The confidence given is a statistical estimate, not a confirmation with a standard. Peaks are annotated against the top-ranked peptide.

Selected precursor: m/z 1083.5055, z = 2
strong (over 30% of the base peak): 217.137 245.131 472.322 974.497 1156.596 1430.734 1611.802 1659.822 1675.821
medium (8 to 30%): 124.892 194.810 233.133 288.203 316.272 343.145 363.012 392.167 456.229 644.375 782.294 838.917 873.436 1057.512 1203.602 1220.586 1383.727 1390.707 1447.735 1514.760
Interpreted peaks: 288.203 -> y2 +LR; 472.322 -> y4 +AI; 644.375 -> y6 +GN(deam); 873.436 -> y8 +ND; 974.497 -> y9 +T; 1220.586 -> y11 +VM(ox); 1390.707 -> y13 +GI; 1447.735 -> y14 +G; 1675.821 -> y16 +PM; 245.131 -> b2 +ML; 1156.596 -> y11-CH4SO; 1383.727 -> y14-CH4SO; 1514.760 -> y15-CH4SO; 217.137 -> a2; 343.145 -> internal PMGG; 456.229 -> internal PMGGI
Rank 1: MLMDPMGGIVM(ox)TNDGN(deam)AILR - confident, 98%
PTMs: oxidation on M11 and deamidation on N16 | Elemental formula: C89H152N24O30S4 | Theoretical neutral mass: 2164.9989 Da | Precursor mass error: -1.1 ppm | Share of listed intensity explained: 56% | Cleavages seen: 10 of 19 | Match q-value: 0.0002 | Measured neutral mass: 2164.996 Da

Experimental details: Species in the dataset: Spodoptera frugiperda and Trichoplusia ni. The sample: strain: High Five; material: cells; extract: tryptic peptides, high pH reversed-phase prefractionated; method: MaxQuant Andromeda peak list, HCD FTMS. The sample was digested using trypsin. Fragments with a clear isotope pattern were recalculated as singly charged ions.